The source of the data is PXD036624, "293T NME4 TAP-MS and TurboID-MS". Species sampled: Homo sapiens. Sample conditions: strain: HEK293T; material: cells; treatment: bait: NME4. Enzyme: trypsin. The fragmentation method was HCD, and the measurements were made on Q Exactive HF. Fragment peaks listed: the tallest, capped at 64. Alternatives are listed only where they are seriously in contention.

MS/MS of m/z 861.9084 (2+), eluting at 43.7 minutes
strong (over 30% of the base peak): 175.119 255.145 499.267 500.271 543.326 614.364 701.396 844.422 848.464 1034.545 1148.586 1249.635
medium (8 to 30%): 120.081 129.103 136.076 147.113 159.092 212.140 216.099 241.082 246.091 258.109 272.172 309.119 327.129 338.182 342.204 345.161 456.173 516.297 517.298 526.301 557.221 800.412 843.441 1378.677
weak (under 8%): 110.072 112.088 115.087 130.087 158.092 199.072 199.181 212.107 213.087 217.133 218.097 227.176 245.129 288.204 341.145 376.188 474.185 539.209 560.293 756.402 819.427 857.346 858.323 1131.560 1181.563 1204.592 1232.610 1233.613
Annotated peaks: 848.464 y(8), 701.396 y(7), 543.326 y(5), 1034.545 y(9), 1148.586 y(10), 614.364 y(6), 1249.635 y(11), 175.119 y(1), 327.129 b(3)-H2O, 258.109 QE internal, 1378.677 y(12), 456.173 b(4)-H2O, 216.099 SQ internal, 120.081 F immonium, 526.301 y(5)-NH3, 159.092 W immonium, 557.221 b(5)-H2O, 857.346 b(7)-H2O, 858.323 b(7)-NH3, 199.072 b(2)-H2O, 1233.613 y(11)-NH3 iso1, 112.088 R-NH3 immonium, 288.204 y(2), 474.185 b(4), 1131.560 y(10)-NH3, 1232.610 y(11)-NH3, 158.092 y(1)-NH3
Top hit: ESQETNWFSAPSALR
ID confidence: 99%
Could also be: none in contention
Elemental formula: C75H111N21O26
Error: +0.8 ppm
Backbone bonds with an ion: 10 of 14
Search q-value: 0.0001
Protein's organism: Homo sapiens
Neutral mass: 1721.802 Da
Order not fixed by the main ion series: E1-Q3, P11-A13